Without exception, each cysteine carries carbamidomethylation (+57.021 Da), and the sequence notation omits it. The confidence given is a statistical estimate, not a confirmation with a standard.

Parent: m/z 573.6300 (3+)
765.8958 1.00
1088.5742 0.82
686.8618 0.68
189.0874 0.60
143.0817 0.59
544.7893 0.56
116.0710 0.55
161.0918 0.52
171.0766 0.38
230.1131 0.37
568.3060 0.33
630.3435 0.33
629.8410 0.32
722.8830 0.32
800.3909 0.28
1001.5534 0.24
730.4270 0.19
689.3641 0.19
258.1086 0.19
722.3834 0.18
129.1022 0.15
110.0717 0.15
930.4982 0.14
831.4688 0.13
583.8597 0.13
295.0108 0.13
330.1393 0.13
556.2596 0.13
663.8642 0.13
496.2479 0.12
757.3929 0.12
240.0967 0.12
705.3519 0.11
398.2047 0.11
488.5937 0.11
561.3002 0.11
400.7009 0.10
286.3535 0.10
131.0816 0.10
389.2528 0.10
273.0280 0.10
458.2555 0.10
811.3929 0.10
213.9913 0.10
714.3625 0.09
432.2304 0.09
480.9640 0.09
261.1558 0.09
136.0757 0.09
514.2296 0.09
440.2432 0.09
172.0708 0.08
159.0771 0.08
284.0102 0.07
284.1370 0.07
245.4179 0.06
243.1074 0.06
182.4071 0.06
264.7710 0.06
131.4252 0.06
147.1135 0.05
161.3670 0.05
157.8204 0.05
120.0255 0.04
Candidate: STSANGISAIQQGDKNK
P(correct): 99%
Mods: none
Protein match: Fanconi anemia group M protein (FANCM, Q8IYD8)
Observed mass: 1717.868 Da
Order not shown by the fragments: S1-T2, G6-I7, I10-Q11, G13-D14
Fragment ions: y1-H2O at 129.10, y2²⁺ at 131.08, y1 at 147.11, int. SA at 159.08, a2 at 161.09, b2-H2O at 171.08, int. NG at 172.07, b2 at 189.09, int. ANG at 243.11, b3-H2O at 258.11, y2 at 261.16, int. SANG at 330.14, y3 at 389.25, y7-NH3²⁺ at 400.70, y10²⁺ at 544.79, y5 at 561.30, y12²⁺ at 629.84, y12²⁺+i at 630.34, y13²⁺ at 686.86, y6 at 689.36, y14²⁺ at 722.38, y15-NH3²⁺ at 757.39, y15²⁺ at 765.90, y7-NH3 at 800.39, y8 at 930.50, y9 at 1001.55, y10 at 1088.57

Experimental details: Taxon: Homo sapiens. The protease here was trypsin. Fragmentation mode: HCD.